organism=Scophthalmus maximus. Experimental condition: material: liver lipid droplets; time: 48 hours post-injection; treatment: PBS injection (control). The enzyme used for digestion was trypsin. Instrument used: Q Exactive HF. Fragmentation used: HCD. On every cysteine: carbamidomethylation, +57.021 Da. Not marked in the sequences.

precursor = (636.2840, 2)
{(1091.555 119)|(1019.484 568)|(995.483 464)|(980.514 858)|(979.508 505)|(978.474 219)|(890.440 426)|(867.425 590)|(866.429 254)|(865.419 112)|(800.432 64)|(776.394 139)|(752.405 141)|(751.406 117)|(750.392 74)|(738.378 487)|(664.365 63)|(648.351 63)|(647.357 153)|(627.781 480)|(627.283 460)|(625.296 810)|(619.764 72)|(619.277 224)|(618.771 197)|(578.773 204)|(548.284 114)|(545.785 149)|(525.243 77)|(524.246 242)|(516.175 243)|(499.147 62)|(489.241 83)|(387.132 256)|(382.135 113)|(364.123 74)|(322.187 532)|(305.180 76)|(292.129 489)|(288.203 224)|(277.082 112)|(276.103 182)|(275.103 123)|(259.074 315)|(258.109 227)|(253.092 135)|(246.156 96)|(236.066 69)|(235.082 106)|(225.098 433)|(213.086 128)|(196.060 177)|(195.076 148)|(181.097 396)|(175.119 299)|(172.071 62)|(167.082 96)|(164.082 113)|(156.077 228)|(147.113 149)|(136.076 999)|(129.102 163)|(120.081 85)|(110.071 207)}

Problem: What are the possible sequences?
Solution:
1) EM[+15.9949]QEITSDFR, 0.99

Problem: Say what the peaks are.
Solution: 175.119 = y1; 322.187 = y2; 524.246 = y4; 625.296 = y5; 738.378 = y6; 867.425 = y7; 995.483 = y8; 277.082 = b2; 489.241 = y8-H2O^2; 213.086 = b2-CH4SO; 259.074 = b2-H2O; 387.132 = b3-H2O; 516.175 = b4-H2O; 627.283 = parent-H2O^2; 120.081 = imm. F; 627.781 = parent-H2O^2 13C

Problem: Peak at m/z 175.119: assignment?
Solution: m/z 175.119 represents y1, namely the last residue (R), charge 1+.

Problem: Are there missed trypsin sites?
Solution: None.